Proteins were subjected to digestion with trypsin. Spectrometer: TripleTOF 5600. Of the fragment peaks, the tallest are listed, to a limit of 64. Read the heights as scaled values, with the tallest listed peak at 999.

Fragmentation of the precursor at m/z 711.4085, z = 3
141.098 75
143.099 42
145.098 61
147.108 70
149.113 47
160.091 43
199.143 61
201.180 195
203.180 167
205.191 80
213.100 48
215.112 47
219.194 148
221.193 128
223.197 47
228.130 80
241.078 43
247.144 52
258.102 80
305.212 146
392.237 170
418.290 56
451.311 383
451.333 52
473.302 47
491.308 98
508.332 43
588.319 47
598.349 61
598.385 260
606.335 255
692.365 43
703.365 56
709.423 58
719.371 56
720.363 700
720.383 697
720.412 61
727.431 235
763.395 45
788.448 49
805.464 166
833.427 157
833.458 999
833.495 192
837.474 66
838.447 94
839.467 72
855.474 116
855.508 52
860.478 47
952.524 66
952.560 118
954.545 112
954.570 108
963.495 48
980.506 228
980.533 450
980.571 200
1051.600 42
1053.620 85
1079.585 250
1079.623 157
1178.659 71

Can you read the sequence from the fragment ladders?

With m/z 711.4085 and charge 3+, the precursor has a neutral mass of 2131.204 Da.

Take water plus a proton (19.018) as the start and read the y series from the C-terminus:
y1 451.311: +432.293 = K(+304.21)
y2 598.385: +147.074 = F
y3 727.431: +129.046 = E
y4 855.474: +128.043 = Q
y5 954.545: +99.071 = V
y6 1053.620: +99.075 = V
MH+ minus the last y ion: 1078.59 = a gap (residues unknown)

Stepping through the b ions from the N-terminus, beginning from a proton (1.007):
b1 392.237: +391.230 = S with the terminal +304.21
b2 491.308: +99.071 = V
b3 606.335: +115.027 = D
b4 720.383: +114.048 = N
b5 833.458: +113.075 = L/I
b6 980.533: +147.075 = F
b7 1079.585: +99.052 = V
b8 1178.659: +99.074 = V

Match = (+304.21)-SVDNLFVVVQEFK(+304.21), mass (calc.) = 2131.214 Da. The mass differences alone cannot distinguish L from I.

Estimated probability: 0.99
Fragment matches:
VV internal: 199.143
NL internal: 228.130
intact tag: 305.212
b1: 392.237
y1: 451.311
b2-H2O: 473.302
b2: 491.308
b3-H2O: 588.319
y2: 598.385
b3: 606.335
b4-NH3: 703.365
y3-H2O: 709.423
b4: 720.383
y3: 727.431
a5: 805.464
b5: 833.458
y4-H2O: 837.474
y4-NH3: 838.447
y4: 855.474
a6: 952.524
y5: 954.545
b6-NH3: 963.495
b6: 980.533
a7: 1051.600
y6: 1053.620
b7: 1079.585
b8: 1178.659